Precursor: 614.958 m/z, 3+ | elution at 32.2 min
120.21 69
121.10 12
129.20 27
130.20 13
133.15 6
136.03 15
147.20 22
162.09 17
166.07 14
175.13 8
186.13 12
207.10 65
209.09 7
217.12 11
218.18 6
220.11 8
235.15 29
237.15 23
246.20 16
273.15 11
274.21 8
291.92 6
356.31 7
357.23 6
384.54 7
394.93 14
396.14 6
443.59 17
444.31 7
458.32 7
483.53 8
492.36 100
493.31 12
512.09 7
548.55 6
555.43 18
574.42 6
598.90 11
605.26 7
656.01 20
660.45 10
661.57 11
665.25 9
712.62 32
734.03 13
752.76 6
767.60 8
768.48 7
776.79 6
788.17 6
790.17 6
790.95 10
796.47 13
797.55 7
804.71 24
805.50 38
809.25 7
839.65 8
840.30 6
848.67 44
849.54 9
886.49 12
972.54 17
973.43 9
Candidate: RNFDNSSQNTTASVSSK
Posterior probability: 0.55
Alternative assignments: something unlisted (confidence 0.45)
Observed mass: 1841.852 Da
Peak labels: 120.21 (imm F), 129.20 (a1 or y1-H2O), 136.03 (b2++), 147.20 (y1), 217.12 (y2-NH3), 512.09 (y10++), 555.43 (y11++), 598.90 (y12++), 656.01 (y13++), 712.62 (b13++), 796.47 (b15-H2O++), 805.50 (b15++), 848.67 (b16++)

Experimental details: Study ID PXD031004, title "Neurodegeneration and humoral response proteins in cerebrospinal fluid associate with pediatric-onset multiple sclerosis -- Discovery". The biological material was derived from Homo sapiens. Conditions of this sample: material: cerebrospinal fluid; time: first demyelinating attack. Digestion: trypsin. For these measurements the instrument was Orbitrap Fusion. Low-resolution MS/MS; allow 0.5 m/z on fragment masses.